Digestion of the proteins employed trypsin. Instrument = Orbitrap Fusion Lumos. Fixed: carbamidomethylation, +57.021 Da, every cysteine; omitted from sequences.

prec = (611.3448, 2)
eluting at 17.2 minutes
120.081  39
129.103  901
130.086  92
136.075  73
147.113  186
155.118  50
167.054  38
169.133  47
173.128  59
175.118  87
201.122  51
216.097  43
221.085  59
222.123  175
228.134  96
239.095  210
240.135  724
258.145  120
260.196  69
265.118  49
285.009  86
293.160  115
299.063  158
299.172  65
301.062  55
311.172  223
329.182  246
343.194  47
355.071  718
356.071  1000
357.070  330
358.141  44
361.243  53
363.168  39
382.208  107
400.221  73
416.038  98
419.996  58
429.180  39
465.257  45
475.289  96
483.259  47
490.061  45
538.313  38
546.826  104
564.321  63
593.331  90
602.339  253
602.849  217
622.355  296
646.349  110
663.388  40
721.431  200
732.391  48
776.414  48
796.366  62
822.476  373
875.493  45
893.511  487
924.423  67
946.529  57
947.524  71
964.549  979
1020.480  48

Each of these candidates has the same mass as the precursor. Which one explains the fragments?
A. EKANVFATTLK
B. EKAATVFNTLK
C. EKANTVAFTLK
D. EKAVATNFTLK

The answer is B, EKAATVFNTLK. Matched b and y ions by option: 8 for A, 13 for B, 8 for C and 9 for D.

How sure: very high
Interpreted peaks: 120.081 = F immonium, 129.103 = y1-H2O, 130.086 = y1-NH3, 147.113 = y1, 173.128 = internal-TV-CO, 201.122 = internal-TV, 216.097 = internal-NT, 240.135 = b2-H2O, 258.145 = b2, 260.196 = y2, 311.172 = b3-H2O, 329.182 = b3, 361.243 = y3, 363.168 = internal-FNT, 382.208 = b4-H2O, 400.221 = b4, 475.289 = y4, 483.259 = b5-H2O, 538.313 = y10-NH3^2, 546.826 = y10^2, 602.339 = precursor-H2O^2, 622.355 = y5, 721.431 = y6, 822.476 = y7, 875.493 = y8-H2O, 893.511 = y8, 946.529 = y9-H2O, 947.524 = y9-NH3, 964.549 = y9